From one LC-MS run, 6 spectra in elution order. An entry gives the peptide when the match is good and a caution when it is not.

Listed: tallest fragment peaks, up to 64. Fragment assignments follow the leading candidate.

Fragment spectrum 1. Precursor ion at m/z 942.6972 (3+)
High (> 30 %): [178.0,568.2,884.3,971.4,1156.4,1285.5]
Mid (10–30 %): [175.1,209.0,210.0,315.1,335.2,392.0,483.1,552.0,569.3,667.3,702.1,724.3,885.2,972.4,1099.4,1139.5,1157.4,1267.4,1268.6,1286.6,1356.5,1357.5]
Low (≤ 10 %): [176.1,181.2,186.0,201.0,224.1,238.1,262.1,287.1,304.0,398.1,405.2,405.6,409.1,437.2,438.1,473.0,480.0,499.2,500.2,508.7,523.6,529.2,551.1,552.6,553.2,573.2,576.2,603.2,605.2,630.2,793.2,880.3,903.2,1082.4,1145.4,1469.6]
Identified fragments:
| m/z | ion |
|---|---|
| 175.1 | y1 +R |
| 304.0 | y2 +E |
| 405.2 | y3 +T |
| 568.2 | y4 +Y |
| 667.3 | y5 +V |
| 724.3 | y6 +G |
| 884.3 | y7 +C(+57.02) |
| 971.4 | y8 +S |
| 1099.4 | y9 +Q |
| 1156.4 | y10 +G |
| 1285.5 | y11 +E |
| 1356.5 | y12 +A |
| 1469.6 | y13 +L |
| 287.1 | y2-NH3 |
| 551.1 | y4-NH3 |
| 1082.4 | y9-NH3 |
| 1139.5 | y10-NH3 |
| 1267.4 | y11-H2O |
| 483.1 | b4-H2O |
| 569.3 | y4 13C |
| 885.2 | y7 13C |
| 972.4 | y8 13C |
| 1157.4 | y10 13C |
| 1268.6 | y11-H2O 13C |
| 1286.6 | y11 13C |
| 1357.5 | y12 13C |
Call: E(+57.02)PGC(+57.02)GC(+57.02)C(+57.02)M(+15.99)TC(+57.02)ALAEGQSC(+57.02)GVYTER
Certainty: 0.15
Alternative assignments: (+57.02)-EPGC(+57.02)GC(+57.02)C(+57.02)M(+15.99)TC(+57.02)ALAEGQSC(+57.02)GVYTER, 0.10
The fragments leave the site open.

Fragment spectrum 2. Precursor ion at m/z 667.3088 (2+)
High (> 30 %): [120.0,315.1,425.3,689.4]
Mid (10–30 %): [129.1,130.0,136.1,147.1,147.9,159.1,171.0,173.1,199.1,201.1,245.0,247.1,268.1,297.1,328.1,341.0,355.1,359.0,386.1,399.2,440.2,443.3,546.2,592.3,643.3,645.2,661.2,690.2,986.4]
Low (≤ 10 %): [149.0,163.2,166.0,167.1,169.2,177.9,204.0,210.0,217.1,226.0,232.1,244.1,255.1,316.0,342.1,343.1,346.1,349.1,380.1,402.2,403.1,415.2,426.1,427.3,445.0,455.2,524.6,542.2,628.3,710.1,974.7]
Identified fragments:
| m/z | ion |
|---|---|
| 147.9 | y1 +E |
| 247.1 | y2 +V |
| 592.3 | y5 +PFT |
| 689.4 | y6 +P |
| 201.1 | b2 +AE |
| 315.1 | b3 +N |
| 386.1 | b4 +A |
| 546.2 | b5 +C(+57.02) |
| 645.2 | b6 +V |
| 986.4 | b9 +PPF |
| 297.1 | b3-H2O |
| 628.3 | b6-NH3 |
| 173.1 | a2 |
| 120.0 | immonium F |
| 690.2 | y6 13C |
Call: AENAC(+57.02)VPPFTVE
Certainty: 0.99
Precursor error: +0.8 ppm
Bonds covered: 9 of 11
Specificity: one end was not made by the enzyme

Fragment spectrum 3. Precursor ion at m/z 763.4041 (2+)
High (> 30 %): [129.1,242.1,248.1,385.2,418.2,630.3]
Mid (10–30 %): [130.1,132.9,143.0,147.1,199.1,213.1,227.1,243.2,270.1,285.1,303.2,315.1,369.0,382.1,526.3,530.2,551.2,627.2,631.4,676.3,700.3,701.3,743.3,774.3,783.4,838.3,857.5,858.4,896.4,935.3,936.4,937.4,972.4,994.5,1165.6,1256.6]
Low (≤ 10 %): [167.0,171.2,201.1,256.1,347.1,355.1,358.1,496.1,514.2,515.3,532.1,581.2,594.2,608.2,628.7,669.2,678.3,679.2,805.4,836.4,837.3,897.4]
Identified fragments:
| m/z | ion |
|---|---|
| 147.1 | y1 +K |
| 248.1 | y2 +T |
| 418.2 | y4 +GI |
| 630.3 | y6 +PD |
| 743.3 | y7 +L |
| 857.5 | y8 +N |
| 994.5 | y9 +H |
| 1256.6 | y11 +DF |
| 628.7 | y11++ |
| 270.1 | b2 +(+57.02)-VL |
| 385.2 | b3 +D |
| 532.1 | b4 +F |
| 669.2 | b5 +H |
| 783.4 | b6 +N |
| 896.4 | b7 +L |
| 1165.6 | b10 +PDG |
| 514.2 | b4-H2O |
| 129.1 | a1 |
| 242.1 | a2 |
| 515.3 | y5-H2O or b4-NH3 |
| 631.4 | y6 13C |
| 858.4 | y8 13C |
| 897.4 | b7 13C |
Call: (+57.02)-VLDFHNLPDGITK
Certainty: 0.70

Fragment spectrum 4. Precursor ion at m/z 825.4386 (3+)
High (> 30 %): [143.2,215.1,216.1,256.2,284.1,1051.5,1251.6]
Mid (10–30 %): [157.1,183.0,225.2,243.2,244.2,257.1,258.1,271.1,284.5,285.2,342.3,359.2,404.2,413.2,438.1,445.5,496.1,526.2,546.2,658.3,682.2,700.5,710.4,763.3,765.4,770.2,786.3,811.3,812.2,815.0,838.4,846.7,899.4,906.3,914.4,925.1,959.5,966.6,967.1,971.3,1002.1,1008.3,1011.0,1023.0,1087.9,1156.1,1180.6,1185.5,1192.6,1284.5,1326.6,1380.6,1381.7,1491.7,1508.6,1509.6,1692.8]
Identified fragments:
| m/z | ion |
|---|---|
| 359.2 | y3 +ALR |
| 658.3 | y6 +AVE |
| 786.3 | y7 +Q |
| 914.4 | y8 +Q |
| 1051.5 | y9 +H |
| 1180.6 | y10 +E |
| 1251.6 | y11 +A |
| 1380.6 | y12 +E |
| 1508.6 | y13 +Q |
| 811.3 | y14++ +L |
| 1692.8 | y15 +A |
| 925.1 | y17++ +GV |
| 284.1 | b2 +(+57.02)-LL |
| 413.2 | b3 +E |
| 966.6 | b9 |
| 157.1 | y1-H2O |
| 271.1 | y2-NH3 |
| 1491.7 | y13-NH3 |
| 765.4 | b7-NH3 |
| 256.2 | a2 |
| 342.3 | b6++ or y3-NH3 |
| 1381.7 | y12 13C |
| 1509.6 | y13 13C |
Call: (+57.02)-LLEVNGVALQEAEHQQAVEALR
Certainty: 0.60

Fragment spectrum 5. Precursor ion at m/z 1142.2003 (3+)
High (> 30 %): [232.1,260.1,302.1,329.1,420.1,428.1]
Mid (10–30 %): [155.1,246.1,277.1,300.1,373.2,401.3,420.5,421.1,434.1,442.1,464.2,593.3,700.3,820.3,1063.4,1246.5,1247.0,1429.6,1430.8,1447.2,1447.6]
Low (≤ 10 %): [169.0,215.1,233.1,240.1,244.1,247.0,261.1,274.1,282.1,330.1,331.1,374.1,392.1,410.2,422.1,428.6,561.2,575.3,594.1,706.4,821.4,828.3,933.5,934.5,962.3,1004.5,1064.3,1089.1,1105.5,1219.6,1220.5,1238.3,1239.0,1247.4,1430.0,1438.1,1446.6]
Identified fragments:
| m/z | ion |
|---|---|
| 464.2 | y4 |
| 593.3 | y5 +E |
| 706.4 | y6 +L |
| 820.3 | y7 +N |
| 933.5 | y8 +L |
| 1004.5 | y9 +A |
| 1105.5 | y10 +T |
| 1219.6 | y11 +N |
| 1429.6 | y13 +PL |
| 1447.2 | y26++ |
| 260.1 | b2 +C(+57.02)V |
| 420.1 | b3 +C(+57.02) |
| 575.3 | y5-H2O |
| 232.1 | a2 |
| 392.1 | a3 |
| 1246.5 | y22++ or b22++ |
| 594.1 | y5 13C |
| 821.4 | y7 13C |
Call: C(+57.02)VC(+57.02)LPGFVPSDKPNYC(+57.02)TPLNTALNLEKDSD
Certainty: 0.90
Precursor error: +0.2 ppm
Bonds covered: 12 of 29
Specificity: one end was not made by the enzyme

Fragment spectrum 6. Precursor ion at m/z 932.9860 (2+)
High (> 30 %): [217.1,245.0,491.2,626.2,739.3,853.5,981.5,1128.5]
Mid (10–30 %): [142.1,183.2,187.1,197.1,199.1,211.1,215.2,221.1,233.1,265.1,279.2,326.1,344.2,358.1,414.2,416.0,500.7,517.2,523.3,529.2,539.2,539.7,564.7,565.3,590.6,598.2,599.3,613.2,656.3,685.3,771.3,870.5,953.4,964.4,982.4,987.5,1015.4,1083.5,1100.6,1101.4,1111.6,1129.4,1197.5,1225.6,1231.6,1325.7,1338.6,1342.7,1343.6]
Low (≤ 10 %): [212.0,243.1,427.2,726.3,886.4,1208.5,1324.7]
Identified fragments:
| m/z | ion |
|---|---|
| 279.2 | y2 +IF |
| 523.3 | y4 +PF |
| 1015.4 | y8 |
| 215.2 | b2 +LT |
| 987.5 | b8 |
| 1100.6 | b9 +L |
| 1342.7 | b11 +NQ |
| 197.1 | b2-H2O |
| 344.2 | b3-H2O |
| 1197.5 | b10-NH3 |
| 1324.7 | b11-H2O |
| 1325.7 | b11-NH3 |
| 187.1 | a2 |
| 1101.4 | b9 13C |
| 1343.6 | b11 13C |
Call: LTFPLDYHLNQPFIF
Certainty: 0.70
Alternative assignments: LTFPLDYHLNQPFLF, 0.20
The I/L forms fit the peaks equally well.

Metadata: Proteolytic enzyme: trypsin. Note that fragmentation was by HCD. Fragment m/z values are accurate only to about 0.5.